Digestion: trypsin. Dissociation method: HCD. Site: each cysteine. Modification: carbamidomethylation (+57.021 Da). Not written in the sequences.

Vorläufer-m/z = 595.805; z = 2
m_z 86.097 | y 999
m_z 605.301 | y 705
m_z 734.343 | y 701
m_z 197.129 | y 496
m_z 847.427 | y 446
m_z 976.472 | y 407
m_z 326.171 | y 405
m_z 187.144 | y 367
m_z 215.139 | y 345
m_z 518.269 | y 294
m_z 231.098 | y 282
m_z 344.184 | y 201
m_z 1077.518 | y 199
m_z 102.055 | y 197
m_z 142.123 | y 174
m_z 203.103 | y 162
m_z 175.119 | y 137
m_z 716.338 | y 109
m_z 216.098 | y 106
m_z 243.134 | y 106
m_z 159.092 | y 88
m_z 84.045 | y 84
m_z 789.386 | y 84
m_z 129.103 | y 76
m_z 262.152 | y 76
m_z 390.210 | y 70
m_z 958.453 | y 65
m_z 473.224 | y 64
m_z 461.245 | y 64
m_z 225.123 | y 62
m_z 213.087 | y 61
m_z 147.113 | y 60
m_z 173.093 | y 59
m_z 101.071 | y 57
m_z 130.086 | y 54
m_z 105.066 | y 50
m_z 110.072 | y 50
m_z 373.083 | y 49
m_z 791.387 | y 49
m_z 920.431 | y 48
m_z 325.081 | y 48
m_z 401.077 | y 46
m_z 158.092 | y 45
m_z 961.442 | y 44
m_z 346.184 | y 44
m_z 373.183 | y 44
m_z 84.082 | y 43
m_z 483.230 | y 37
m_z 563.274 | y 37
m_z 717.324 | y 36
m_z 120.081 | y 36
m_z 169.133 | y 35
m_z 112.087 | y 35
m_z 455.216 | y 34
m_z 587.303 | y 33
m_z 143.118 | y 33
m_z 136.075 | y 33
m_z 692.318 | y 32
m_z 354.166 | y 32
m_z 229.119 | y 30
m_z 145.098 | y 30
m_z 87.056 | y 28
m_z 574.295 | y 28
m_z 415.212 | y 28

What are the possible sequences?
ITELESGAQSR
ID confidence: 0.99
Also possible: none close

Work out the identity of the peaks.
imm. E-H2O = 84.045 | imm. L/I = 86.097 | imm. Q = 101.071 | imm. E = 102.055 | imm. R-NH3 = 112.087 | y1-NH3 = 158.092 | y1 = 175.119 | a2 = 187.144 | b2-H2O = 197.129 | internal-TE-CO = 203.103 | internal-TE-H2O = 213.087 | b2 = 215.139 | internal-QS = 216.098 | internal-EL-H2O = 225.123 | internal-TE = 231.098 | internal-EL = 243.134 | y2 = 262.152 | b3-H2O = 326.171 | b3 = 344.184 | y3-NH3 = 373.183 | y3 = 390.210 | y8-H2O++ = 415.212 | y4 = 461.245 | internal-TELE = 473.224 | y5 = 518.269 | y6 = 605.301 | y7-H2O = 716.338 | y7-NH3 = 717.324 | y7 = 734.343 | y8 = 847.427 | y9-H2O = 958.453 | y9 = 976.472 | y10 = 1077.518

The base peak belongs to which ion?
The peak at m/z 86.097 is imm. L/I: the immonium ion of leucine or isoleucine.

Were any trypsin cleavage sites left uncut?
There are none.

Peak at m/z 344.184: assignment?
The signal at m/z 344.184 corresponds to b3, namely the first 3 residues (ITE), charge 1+.